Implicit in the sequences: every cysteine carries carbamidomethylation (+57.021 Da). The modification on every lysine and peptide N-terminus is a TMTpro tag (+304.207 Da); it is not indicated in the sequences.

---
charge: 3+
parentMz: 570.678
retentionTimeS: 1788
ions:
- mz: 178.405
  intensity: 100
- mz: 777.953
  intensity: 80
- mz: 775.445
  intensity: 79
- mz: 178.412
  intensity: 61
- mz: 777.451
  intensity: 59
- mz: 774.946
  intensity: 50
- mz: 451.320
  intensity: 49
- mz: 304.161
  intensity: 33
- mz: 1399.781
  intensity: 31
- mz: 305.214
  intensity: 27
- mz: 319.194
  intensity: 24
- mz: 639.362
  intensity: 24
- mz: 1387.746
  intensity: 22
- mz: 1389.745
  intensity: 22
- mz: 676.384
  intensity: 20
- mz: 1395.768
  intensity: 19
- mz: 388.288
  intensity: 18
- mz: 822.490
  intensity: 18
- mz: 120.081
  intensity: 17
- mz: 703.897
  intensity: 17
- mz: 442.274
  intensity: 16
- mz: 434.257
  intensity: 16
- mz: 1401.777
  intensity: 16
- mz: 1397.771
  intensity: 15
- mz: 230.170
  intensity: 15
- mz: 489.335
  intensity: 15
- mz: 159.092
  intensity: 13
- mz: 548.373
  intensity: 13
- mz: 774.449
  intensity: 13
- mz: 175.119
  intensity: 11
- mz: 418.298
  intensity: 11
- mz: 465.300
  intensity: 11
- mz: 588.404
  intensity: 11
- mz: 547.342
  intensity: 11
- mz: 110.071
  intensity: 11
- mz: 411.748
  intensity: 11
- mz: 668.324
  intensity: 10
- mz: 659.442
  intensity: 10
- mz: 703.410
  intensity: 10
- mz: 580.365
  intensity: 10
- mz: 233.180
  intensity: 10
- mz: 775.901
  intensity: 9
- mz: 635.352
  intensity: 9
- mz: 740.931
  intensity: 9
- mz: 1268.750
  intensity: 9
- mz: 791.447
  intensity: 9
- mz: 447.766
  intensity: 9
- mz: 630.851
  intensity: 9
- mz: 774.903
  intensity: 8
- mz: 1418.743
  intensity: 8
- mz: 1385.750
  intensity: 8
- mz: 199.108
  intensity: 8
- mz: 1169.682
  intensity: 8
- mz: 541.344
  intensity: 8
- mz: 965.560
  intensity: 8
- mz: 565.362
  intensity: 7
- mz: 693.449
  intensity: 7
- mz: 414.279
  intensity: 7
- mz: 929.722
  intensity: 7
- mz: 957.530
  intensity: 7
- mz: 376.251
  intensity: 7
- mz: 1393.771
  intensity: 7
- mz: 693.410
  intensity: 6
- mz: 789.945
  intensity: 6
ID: HVVLGAIENK with a sodium ion in place of a proton (+21.982 Da) (unlocalised)
Estimated probability: 40%
Other contenders: EIERREAAK, 10%
Precursor neutral mass: 1709.012 Da
Assigned peaks, taking the likeliest candidate: y1 451.320, y2 565.362, y6 957.530, y8 1169.682, y9 1268.750, b1 442.274, b2 541.344, a1 414.279, immonium H 110.071, cleaved tag 305.214

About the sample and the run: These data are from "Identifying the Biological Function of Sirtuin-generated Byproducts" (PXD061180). Organism of origin: Homo sapiens. Recorded for this sample: strain: HCT116; material: cell lysate; extract: soluble fraction after 48-58 °C heat gradient; multiplexed treatments: water control, O-acetyl-ADP-ribose, ADP-ribose, nicotinamide, NAD, AMP (1 mM each). Protease used: trypsin. Spectra were acquired by HCD fragmentation; the instrument was Orbitrap Fusion Lumos.